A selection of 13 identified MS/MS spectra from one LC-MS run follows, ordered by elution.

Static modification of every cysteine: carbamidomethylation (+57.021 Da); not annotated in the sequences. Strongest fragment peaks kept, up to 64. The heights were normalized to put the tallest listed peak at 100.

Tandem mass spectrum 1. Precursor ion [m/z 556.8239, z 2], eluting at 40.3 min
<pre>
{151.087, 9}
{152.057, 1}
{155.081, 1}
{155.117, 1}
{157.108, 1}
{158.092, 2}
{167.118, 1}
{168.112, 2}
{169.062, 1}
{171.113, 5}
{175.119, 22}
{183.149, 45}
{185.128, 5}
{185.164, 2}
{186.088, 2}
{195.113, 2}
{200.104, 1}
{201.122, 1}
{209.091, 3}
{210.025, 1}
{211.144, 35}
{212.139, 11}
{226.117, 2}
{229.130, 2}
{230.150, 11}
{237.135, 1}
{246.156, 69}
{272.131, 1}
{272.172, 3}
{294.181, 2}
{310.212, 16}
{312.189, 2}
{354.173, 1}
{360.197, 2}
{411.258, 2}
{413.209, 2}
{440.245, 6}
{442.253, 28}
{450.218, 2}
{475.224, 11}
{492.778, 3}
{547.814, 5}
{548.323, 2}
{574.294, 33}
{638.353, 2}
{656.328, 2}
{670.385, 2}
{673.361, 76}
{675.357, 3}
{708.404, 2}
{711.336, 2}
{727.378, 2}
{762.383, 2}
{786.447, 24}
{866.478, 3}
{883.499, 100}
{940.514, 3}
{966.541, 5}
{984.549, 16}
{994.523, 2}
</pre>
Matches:
* KTPIVVNDAR - 0.99
Backbone bonds with an ion: 8 of 9 | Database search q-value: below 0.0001 | Protein match: Fatty oxidation complex, alpha subunit (fabJ-1, Q5LPC8)
Interpreted peaks:
mz,ion
157.108,y1-H2O
158.092,y1-NH3
175.119,y1
183.149,int. PI-CO
211.144,int. PI
212.139,b2-H2O
229.130,y2-NH3
230.150,b2
246.156,y2
294.181,int. TPI-H2O
310.212,int. PIV
312.189,int. TPI
411.258,int. TPIV
442.253,y8++
475.224,y4
492.778,y9++
547.814,precursor-H2O++
574.294,y5
638.353,int. PIVVND
673.361,y6
786.447,y7
866.478,y8-NH3
883.499,y8
966.541,y9-H2O
984.549,y9

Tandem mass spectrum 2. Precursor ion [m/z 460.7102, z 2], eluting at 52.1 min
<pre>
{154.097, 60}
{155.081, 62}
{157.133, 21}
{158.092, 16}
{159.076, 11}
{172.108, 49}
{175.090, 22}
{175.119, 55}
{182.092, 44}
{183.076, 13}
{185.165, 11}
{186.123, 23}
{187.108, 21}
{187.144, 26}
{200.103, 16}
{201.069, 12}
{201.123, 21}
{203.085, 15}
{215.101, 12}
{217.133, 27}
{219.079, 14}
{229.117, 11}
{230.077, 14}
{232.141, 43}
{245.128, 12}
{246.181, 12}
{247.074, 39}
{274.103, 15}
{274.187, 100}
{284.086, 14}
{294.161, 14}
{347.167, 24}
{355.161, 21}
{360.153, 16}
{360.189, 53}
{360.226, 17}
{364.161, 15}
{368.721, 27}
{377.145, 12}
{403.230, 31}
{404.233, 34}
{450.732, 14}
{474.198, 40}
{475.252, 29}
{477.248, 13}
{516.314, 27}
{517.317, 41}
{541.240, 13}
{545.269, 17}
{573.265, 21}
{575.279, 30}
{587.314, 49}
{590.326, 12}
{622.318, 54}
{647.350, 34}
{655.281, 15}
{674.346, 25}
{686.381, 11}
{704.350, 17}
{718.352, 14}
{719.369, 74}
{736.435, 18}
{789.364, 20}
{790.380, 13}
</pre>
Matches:
* MDVIDDGR - 0.99
Backbone bonds with an ion: 5 of 7 | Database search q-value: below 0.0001 | Protein match: AsmA-like C-terminal domain-containing protein (SPO2227, Q5LRA2)
Interpreted peaks:
mz,ion
158.092,y1-NH3
175.119,y1
219.079,a2
232.141,y2
247.074,b2
347.167,y3
575.279,y5
674.346,y6
Probable second peptide in the scan: QAPFDNVK/2 at m/z 459.74, with b2 200.103, y2 246.181, y3 360.226, y4 475.252, y5 622.318, y6 719.369

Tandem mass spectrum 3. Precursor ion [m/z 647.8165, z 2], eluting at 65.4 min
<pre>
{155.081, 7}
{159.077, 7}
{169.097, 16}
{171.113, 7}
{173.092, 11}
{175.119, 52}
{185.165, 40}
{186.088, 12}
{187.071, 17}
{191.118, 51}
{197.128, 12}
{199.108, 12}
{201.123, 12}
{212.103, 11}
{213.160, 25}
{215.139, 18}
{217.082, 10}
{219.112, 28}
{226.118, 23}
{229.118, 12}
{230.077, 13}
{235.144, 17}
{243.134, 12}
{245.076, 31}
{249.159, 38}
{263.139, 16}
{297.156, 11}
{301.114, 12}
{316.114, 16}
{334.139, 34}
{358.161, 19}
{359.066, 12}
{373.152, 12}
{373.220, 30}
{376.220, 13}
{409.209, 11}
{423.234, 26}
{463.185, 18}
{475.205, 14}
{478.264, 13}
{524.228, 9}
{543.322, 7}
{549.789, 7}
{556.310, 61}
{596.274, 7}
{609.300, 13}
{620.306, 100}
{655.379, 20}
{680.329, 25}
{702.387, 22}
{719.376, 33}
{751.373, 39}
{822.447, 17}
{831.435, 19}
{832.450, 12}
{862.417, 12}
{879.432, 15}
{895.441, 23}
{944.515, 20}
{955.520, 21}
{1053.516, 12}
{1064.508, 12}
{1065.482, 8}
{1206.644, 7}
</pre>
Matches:
* FADEIVPM[Oxidation]QTK - 0.90
Backbone bonds with an ion: 6 of 10 | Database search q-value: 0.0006 | Protein match: acetyl-CoA C-acyltransferase (SPO0773, Q5LVC9)
Interpreted peaks:
mz,ion
191.118,a2
219.112,b2
316.114,int. ADE
334.139,b3
358.161,int. DEI
373.152,int. PM[Oxidation]Q
376.220,y3
463.185,b4
556.310,y5-CH4SO
620.306,y5
655.379,y6-CH4SO
719.376,y6

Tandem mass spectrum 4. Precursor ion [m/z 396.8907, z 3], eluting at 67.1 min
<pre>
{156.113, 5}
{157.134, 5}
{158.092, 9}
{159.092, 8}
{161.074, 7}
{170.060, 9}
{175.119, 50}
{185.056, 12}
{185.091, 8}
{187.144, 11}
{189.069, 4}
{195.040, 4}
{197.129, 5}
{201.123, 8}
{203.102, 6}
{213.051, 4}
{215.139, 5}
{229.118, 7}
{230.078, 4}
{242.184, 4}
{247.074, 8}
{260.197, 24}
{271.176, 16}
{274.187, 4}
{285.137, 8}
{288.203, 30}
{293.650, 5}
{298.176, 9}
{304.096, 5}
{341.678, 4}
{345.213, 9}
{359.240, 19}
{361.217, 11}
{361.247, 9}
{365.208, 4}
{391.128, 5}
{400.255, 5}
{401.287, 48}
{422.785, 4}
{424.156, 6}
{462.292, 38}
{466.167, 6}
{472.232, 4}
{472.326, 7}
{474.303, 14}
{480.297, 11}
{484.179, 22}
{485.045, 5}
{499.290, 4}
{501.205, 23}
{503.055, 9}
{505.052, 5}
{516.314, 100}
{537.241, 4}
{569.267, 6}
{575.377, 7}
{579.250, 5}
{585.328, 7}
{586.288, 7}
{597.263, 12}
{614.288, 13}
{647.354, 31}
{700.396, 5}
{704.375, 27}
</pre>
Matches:
* DNDRLLTTLK - 0.99
Backbone bonds with an ion: 7 of 9 | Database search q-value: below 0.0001 | Protein match: UvrABC system protein A (uvrA, Q5LRB1)
Interpreted peaks:
mz,ion
213.051,b2-NH3
230.078,b2
242.184,y2-H2O
260.197,y2
361.247,y3
422.785,y7++
462.292,y4
480.297,y8++
484.179,b4-NH3
501.205,b4
575.377,y5
597.263,b5-NH3
614.288,b5

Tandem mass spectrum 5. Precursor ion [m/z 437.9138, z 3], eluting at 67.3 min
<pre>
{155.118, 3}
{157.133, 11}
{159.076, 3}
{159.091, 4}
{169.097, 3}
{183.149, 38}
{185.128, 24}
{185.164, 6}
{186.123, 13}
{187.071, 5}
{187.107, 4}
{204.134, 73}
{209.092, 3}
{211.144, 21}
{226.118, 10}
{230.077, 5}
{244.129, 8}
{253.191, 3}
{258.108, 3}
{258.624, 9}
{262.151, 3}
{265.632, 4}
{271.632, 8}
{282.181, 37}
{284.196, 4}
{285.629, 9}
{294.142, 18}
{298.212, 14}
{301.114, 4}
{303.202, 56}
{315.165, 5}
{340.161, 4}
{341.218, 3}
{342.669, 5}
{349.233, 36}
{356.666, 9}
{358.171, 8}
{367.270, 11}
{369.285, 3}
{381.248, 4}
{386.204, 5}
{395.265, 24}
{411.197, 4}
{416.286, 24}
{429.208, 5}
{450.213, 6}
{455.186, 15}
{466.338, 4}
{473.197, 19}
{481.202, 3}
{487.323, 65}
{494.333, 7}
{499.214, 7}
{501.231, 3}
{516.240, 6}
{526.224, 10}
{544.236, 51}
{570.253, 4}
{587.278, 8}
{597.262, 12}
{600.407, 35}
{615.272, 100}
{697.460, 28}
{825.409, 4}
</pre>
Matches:
* GGDKDAAPLALVGK - 0.99
Backbone bonds with an ion: 10 of 13 | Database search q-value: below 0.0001 | Protein match: Probable cytosol aminopeptidase (pepA, Q5LQN5)
Interpreted peaks:
mz,ion
157.133,int. LA-CO
159.076,int. DA-CO
169.097,int. AP
183.149,int. PL-CO
185.128,int. LA
186.123,y2-H2O
187.071,int. DA
187.107,y2-NH3
204.134,y2
211.144,int. PL
230.077,b3
244.129,int. DK
258.108,int. DAA
282.181,int. APL
284.196,int. ALV
298.212,int. LAL
303.202,y3
315.165,int. KDA
340.161,b4-H2O
341.218,int. ALVG
349.233,y7++
356.666,b8++
358.171,b4
386.204,int. KDAA
395.265,int. PLAL
416.286,y4
455.186,b5-H2O
473.197,b5
487.323,y5
494.333,int. PLALV
516.240,a6
526.224,b6-H2O
544.236,b6
587.278,a7
597.262,b7-H2O
600.407,y6
615.272,b7
697.460,y7
825.409,b9

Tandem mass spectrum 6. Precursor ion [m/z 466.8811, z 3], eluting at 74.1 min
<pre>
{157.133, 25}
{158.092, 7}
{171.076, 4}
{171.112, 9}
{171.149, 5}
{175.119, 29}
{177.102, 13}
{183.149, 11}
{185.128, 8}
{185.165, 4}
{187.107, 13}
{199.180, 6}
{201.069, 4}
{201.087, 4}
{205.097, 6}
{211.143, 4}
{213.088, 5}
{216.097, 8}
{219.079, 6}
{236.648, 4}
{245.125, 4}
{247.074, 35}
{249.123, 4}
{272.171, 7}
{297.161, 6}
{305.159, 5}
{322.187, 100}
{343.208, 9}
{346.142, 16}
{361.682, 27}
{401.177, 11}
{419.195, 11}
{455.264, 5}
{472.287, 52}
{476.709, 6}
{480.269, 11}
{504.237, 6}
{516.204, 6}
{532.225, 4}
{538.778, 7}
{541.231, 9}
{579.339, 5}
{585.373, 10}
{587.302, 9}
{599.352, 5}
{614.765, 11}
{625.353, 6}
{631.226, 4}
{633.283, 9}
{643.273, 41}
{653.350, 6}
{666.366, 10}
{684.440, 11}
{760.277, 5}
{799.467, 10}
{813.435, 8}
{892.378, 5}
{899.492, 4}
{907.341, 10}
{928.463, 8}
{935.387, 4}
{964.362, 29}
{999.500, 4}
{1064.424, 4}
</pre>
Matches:
* LGFEDDERDFR - 0.99
Backbone bonds with an ion: 9 of 10 | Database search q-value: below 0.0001 | Protein match: GTP cyclohydrolase-2 (ribBA, Q5LMY5)
Interpreted peaks:
mz,ion
158.092,y1-NH3
171.112,b2
175.119,y1
297.161,y4++
305.159,y2-NH3
322.187,y2
361.682,y5++
401.177,int. DER
419.195,y6++
476.709,y7++
516.204,int. DDER
532.225,y8-H2O++
541.231,y8++
614.765,y9++
643.273,y10++
935.387,y7-NH3
1064.424,y8-NH3
Probable second peptide in the scan: ALSGAADFSVHAPR/3 at m/z 466.91, with b2 185.128, y2 272.171, y3 343.208, y4 480.269, y5 579.339, y6 666.366, y7 813.435, y8 928.463, y9 999.500

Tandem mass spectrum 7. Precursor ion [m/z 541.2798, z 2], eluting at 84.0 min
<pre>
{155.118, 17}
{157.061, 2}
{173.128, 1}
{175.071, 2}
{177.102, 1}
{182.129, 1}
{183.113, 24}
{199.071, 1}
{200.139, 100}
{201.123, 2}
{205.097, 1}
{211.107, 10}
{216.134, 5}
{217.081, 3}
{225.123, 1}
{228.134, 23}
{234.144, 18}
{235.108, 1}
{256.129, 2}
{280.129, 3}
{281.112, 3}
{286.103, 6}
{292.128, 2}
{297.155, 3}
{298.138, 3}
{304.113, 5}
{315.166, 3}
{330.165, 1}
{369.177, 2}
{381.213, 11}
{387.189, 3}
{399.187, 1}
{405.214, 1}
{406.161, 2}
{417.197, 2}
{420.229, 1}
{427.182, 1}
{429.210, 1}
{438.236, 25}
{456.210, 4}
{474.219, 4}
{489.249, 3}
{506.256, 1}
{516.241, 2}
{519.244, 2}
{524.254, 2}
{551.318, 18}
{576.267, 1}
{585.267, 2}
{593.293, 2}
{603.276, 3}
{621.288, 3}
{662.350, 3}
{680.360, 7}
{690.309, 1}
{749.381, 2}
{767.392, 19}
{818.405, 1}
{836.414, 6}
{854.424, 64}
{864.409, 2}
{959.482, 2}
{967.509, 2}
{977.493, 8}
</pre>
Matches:
* NLSSELGFSK - 0.99
Backbone bonds with an ion: 8 of 9 | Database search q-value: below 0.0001 | Protein match: Adenylyl-sulfate kinase (sat, Q5LV02)
Interpreted peaks:
mz,ion
157.061,int. SS-H2O
173.128,int. LS-CO
175.071,int. SS
177.102,int. GF-CO
183.113,int. LS-H2O
199.071,int. SE-H2O
200.139,a2
201.123,int. LS
205.097,int. GF
211.107,b2-NH3
216.134,y2-H2O
217.081,int. SE
228.134,b2
234.144,y2
235.108,int. FS
286.103,int. SSE-H2O
292.128,int. GFS
297.155,b3-H2O
298.138,b3-NH3
304.113,int. SSE
315.166,b3
330.165,int. SEL
381.213,y3
387.189,int. SELG
405.214,int. LGFS
417.197,int. LSSE
438.236,y4
551.318,y5
662.350,y6-H2O
680.360,y6
749.381,y7-H2O
767.392,y7
836.414,y8-H2O
854.424,y8
967.509,y9

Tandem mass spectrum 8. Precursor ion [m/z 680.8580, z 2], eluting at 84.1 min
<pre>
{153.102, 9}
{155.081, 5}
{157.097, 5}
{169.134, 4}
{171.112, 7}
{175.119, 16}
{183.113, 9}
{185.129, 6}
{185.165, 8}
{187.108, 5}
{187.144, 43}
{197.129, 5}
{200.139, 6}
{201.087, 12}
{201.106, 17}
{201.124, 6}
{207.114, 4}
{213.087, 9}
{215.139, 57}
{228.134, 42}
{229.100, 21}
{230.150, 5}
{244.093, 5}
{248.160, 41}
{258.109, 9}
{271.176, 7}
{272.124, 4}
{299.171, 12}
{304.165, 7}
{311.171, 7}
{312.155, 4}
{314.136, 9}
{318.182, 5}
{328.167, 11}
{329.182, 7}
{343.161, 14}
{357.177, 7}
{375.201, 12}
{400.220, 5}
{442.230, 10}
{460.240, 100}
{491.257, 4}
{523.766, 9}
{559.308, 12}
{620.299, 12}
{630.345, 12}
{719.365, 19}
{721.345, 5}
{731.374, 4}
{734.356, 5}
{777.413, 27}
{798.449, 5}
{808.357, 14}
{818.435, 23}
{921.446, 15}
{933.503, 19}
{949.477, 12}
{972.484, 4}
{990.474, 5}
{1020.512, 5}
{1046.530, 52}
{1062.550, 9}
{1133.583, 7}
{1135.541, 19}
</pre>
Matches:
* AGVAEGVFAVPDTK - 0.99
Backbone bonds with an ion: 8 of 13 | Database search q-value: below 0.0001 | Protein match: Transcriptional regulator, TetR family (SPO1736, Q5LSN1)
Interpreted peaks:
mz,ion
200.139,a3
228.134,b3
230.150,y2-H2O
248.160,y2
258.109,int. AEG
271.176,a4
299.171,b4
304.165,int. GVF
312.155,int. VPD
314.136,int. PDT
318.182,int. VFA
357.177,int. GVAE
375.201,int. GVFA
442.230,y4-H2O
460.240,y4
559.308,y5
630.345,y6
731.374,b8
777.413,y7
933.503,y9
1062.550,y10
1133.583,y11
Probable second peptide in the scan: VQDVLSQMTEGR/2 at m/z 681.83, with y1 175.119, b3 343.161, y7 808.357, y8 921.446, y9 1020.512, y10 1135.541

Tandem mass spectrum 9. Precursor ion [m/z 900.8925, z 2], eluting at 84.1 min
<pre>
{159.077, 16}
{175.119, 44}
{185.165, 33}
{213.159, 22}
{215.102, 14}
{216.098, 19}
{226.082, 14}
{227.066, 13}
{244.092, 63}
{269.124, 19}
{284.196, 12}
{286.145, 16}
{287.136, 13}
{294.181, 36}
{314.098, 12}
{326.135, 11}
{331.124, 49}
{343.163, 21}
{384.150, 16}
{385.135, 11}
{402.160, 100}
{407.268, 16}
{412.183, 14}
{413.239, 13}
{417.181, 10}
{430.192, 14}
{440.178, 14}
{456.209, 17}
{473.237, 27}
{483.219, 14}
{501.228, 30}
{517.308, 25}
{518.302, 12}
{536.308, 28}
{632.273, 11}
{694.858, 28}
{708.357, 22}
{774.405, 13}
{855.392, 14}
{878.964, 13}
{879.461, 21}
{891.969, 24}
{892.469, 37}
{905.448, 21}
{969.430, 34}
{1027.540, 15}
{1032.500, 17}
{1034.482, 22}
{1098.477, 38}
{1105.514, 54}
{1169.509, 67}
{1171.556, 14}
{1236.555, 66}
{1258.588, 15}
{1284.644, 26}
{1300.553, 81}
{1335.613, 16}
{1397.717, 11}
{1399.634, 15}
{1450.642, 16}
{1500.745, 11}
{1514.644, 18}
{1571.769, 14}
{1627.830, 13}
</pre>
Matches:
* ASQDVMAENM[Oxidation]GDELFK - 0.99
Backbone bonds with an ion: 12 of 15 | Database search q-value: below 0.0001 | Protein match: Bacterial extracellular solute-binding protein, family 7 (SPO2573, Q5LQB9)
Interpreted peaks:
mz,ion
159.077,b2
269.124,b3-H2O
287.136,b3
294.181,y2
331.124,int. SQD
343.163,int. QDV
384.150,b4-H2O
385.135,b4-NH3
402.160,b4
407.268,y3
417.181,int. DVMA
430.192,int. SQDV
473.237,a5
483.219,b5-H2O
501.228,b5
518.302,y4-H2O
536.308,y4
632.273,b6
708.357,y6
855.392,y7
969.430,y8
1034.482,y9-CH4SO
1098.477,y9
1105.514,y10-CH4SO
1169.509,y10
1236.555,y11-CH4SO
1300.553,y11
1399.634,y12
1450.642,y13-CH4SO
1514.644,y13
Probable second peptide in the scan: IVAELSREEQELTQR/2 at m/z 900.97, with y1 175.119, b2 213.159, b3 284.196, b4 413.239, y4 517.308, y6 774.405, b9 1027.540, y8 1032.500, b11 1284.644

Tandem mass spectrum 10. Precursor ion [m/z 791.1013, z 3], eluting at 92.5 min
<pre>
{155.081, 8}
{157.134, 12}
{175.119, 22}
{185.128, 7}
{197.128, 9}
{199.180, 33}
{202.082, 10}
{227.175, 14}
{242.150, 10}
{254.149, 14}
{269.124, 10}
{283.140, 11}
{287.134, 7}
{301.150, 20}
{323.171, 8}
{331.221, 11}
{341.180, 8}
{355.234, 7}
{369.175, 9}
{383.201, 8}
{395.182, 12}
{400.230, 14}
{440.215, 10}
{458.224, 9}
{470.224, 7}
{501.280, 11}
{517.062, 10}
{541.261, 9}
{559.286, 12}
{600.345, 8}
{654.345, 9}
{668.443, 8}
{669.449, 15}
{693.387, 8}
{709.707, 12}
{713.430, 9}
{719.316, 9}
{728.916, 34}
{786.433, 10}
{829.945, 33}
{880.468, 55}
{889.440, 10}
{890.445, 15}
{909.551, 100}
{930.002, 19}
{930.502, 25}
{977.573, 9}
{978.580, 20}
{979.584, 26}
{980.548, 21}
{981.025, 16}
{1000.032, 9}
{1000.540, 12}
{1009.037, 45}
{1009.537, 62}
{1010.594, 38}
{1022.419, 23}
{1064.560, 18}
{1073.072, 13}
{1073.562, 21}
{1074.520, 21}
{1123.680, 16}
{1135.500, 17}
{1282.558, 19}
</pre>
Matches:
* ILQGTVTSDANAQTVTVLVERR - 0.90
Backbone bonds with an ion: 9 of 21 | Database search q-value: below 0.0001 | Protein match: Small ribosomal subunit protein uS17 (rpsQ, Q5LW49)
Interpreted peaks:
mz,ion
175.119,y1
199.180,a2
227.175,b2
269.124,int. QGT-H2O
283.140,int. AQT-H2O
287.134,int. QGT
301.150,int. AQT
331.221,y2
355.234,b3
728.916,y13++
786.433,y14++
829.945,y15++
880.468,y16++
930.002,y17++
930.502,y17++ iso1
1000.032,y19-H2O++
1000.540,y19-H2O++ iso1
1009.037,y19++
1009.537,y19++ iso1
1064.560,y20-NH3++
1073.072,y20++

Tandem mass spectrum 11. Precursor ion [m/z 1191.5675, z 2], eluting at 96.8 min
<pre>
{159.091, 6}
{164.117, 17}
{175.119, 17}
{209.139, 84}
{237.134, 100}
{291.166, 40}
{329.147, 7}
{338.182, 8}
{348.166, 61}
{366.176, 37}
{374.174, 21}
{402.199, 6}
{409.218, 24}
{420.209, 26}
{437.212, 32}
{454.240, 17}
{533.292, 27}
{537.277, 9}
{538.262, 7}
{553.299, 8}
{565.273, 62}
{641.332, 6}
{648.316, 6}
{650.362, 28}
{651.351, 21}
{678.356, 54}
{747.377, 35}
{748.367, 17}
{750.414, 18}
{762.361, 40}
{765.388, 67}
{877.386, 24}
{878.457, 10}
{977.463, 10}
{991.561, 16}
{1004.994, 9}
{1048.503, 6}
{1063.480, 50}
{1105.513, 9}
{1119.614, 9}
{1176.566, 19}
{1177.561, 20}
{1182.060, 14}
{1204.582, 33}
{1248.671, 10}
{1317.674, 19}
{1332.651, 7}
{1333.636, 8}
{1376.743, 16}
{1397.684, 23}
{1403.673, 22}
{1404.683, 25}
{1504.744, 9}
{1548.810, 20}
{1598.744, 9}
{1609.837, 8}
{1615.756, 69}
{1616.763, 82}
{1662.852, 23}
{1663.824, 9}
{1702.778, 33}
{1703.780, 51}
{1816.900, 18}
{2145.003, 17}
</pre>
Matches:
* MLEMSQNGDKEQLQVLEAYR - 0.90
Backbone bonds with an ion: 13 of 19 | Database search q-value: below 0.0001 | Protein match: phosphoenolpyruvate--protein phosphotransferase (SPO3034, Q5LP18)
Interpreted peaks:
mz,ion
175.119,y1
338.182,y2
374.174,b3
409.218,y3
538.262,y4
651.351,y5
750.414,y6
991.561,y8
1004.994,y17++
1119.614,y9
1248.671,y10
1376.743,y11
1548.810,y13
1662.852,y14

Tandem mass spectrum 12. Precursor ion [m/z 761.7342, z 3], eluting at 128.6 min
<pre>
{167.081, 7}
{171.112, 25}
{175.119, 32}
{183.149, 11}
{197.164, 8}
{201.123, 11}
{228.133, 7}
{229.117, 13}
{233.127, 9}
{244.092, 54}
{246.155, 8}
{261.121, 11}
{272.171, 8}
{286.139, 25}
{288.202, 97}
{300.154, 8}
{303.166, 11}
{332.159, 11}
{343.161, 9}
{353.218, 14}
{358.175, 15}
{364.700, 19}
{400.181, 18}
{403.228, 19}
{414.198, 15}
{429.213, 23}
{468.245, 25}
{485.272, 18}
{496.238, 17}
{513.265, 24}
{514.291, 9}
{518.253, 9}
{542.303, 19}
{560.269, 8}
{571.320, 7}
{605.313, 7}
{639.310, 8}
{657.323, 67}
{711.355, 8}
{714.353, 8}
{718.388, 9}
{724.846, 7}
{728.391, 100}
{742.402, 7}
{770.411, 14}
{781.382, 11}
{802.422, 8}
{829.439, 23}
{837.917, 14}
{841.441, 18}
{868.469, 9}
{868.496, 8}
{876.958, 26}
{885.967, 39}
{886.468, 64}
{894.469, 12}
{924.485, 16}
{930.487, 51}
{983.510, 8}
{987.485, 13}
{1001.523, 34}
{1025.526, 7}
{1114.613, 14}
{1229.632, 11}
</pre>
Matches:
* GIDQVPPYALDLATTPIDDLR - 0.99
Backbone bonds with an ion: 14 of 20 | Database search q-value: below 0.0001 | Protein match: Maspardin (SPO3831, Q5LLU0)
Interpreted peaks:
mz,ion
171.112,b2
175.119,y1
201.123,int. ID-CO
228.133,int. QV
229.117,int. ID
233.127,int. PY-CO
244.092,int. DQ
261.121,int. PY
286.139,b3
288.202,y2
300.154,int. ALD
332.159,int. PYA
343.161,int. DQV
358.175,int. PPY
364.700,y6++
403.228,y3
414.198,b4
429.213,int. PPYA
485.272,a5
496.238,b5-NH3
513.265,b5
518.253,y4
560.269,int. PYALD
657.323,int. PPYALD
728.391,y6
829.439,y7
876.958,y16-H2O++
885.967,y16++
886.468,y16++ iso1
930.487,y8
983.510,y9-H2O
1001.523,y9
1114.613,y10
1229.632,y11

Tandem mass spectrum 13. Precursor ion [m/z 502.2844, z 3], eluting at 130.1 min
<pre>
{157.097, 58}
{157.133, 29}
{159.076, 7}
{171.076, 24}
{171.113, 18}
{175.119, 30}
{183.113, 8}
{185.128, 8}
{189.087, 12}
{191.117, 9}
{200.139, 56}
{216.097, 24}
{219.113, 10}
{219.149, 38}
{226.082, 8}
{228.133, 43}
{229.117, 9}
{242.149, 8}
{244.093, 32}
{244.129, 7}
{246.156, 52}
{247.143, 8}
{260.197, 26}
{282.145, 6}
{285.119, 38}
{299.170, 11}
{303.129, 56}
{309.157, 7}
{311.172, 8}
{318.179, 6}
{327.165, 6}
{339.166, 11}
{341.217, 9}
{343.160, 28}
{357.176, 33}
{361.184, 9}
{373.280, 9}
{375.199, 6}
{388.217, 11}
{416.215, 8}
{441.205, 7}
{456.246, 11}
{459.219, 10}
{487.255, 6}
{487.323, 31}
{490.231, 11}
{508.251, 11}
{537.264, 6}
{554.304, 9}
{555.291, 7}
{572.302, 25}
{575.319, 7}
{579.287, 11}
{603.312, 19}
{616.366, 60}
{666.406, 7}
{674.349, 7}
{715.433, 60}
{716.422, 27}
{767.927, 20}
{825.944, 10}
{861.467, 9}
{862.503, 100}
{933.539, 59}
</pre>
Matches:
* GVSTNIAFVENLLK - 0.99
Backbone bonds with an ion: 10 of 13 | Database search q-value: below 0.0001 | Protein match: Pyruvate carboxylase (pyc, Q5LU87)
Interpreted peaks:
mz,ion
157.097,b2
244.129,b3
260.197,y2
285.119,int. STN-H2O
299.170,int. NIA
303.129,int. STN
318.179,int. AFV
327.165,b4-H2O
339.166,int. ENL-H2O
341.217,int. NLL
343.160,int. VEN
357.176,int. ENL
373.280,y3
416.215,int. STNI
441.205,b5-H2O
456.246,int. VENL
459.219,b5
487.323,y4
490.231,int. FVEN
572.302,b6
616.366,y5
715.433,y6
862.503,y7
933.539,y8

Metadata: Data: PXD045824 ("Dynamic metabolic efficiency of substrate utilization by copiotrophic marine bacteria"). The study covers Alteromonas macleodii and Ruegeria pomeroyi DSS-3. Experimental condition: strain: DSS-3; material: cells; medium: acetate. Protein cleavage by trypsin. The peptides were measured on Orbitrap Fusion.